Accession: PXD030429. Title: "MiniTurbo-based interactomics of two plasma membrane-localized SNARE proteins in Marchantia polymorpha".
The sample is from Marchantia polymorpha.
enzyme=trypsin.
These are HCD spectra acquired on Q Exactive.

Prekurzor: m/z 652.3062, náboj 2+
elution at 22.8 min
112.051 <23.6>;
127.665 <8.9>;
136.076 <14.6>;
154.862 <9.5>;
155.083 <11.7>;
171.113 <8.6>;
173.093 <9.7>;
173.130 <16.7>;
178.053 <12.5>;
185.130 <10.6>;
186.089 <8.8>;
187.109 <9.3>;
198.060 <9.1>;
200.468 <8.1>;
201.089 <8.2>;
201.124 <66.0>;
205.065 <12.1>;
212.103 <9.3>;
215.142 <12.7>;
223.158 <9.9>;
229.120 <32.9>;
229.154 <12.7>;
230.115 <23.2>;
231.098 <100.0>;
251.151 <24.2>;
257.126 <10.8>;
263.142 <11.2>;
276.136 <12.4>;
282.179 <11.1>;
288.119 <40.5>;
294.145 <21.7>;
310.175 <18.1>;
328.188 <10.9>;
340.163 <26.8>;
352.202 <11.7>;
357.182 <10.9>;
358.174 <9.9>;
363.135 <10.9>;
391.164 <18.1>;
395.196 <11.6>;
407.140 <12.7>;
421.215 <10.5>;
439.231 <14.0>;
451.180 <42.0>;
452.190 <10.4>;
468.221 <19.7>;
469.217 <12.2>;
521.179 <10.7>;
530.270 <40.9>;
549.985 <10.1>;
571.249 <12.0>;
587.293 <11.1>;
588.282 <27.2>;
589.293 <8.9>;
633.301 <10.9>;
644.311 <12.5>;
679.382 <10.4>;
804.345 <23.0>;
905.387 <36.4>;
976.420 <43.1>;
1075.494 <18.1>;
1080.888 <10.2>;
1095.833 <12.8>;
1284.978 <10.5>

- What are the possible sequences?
  * EVVATC(+57.02)NPSGNR (confident, 99%)

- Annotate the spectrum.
  a2 = 201.124 | y9 = 976.420 | y5 = 530.270 | y8 = 905.387 | b2 = 229.120 | y7 = 804.345 | b3-H2O = 310.175 | y10 = 1075.494 | y6 = 644.311 | b3 = 328.188